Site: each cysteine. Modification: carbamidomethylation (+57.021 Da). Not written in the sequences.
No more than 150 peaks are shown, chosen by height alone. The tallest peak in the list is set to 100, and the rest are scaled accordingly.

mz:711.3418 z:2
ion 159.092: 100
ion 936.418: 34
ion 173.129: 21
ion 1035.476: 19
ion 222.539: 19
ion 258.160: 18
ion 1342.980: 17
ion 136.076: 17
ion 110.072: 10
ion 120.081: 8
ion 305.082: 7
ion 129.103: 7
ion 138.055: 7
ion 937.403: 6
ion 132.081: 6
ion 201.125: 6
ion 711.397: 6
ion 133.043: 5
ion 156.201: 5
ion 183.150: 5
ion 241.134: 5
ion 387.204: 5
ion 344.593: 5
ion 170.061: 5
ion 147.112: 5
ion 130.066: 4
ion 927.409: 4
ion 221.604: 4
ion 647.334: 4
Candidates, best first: {"SLWVCENGTVEK": "90%"}
Formula: C61H96N16O21S | Theoretical neutral mass: 1420.6657 Da | Error: +2.4 ppm | Cleavages seen: 5 of 11 | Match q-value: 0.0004 | Organism: Sordaria macrospora
Explained peaks: 129.103 y(1)-18; 133.043 Imm-C(cam); 147.112 y(1); 159.092 Imm-W; 173.129 a(2); 201.125 b(2); 387.204 b(3); 647.334 y(6); 936.418 y(8); 1035.476 y(9)

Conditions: The sample comes from Sordaria macrospora. The study compares the proteomes of wild-type Sordaria macrospora sexual spores (ascospores) and vegetative mycelium to understand spore stress resistance. Three biological replicates per stage were analysed by label-free quantitative LC-MS after gel fractionation of each sample. The sample: genotype: wild type; medium: SWG medium. Digestion enzyme: trypsin. Fragmentation by HCD; spectra measured on Q Exactive HF.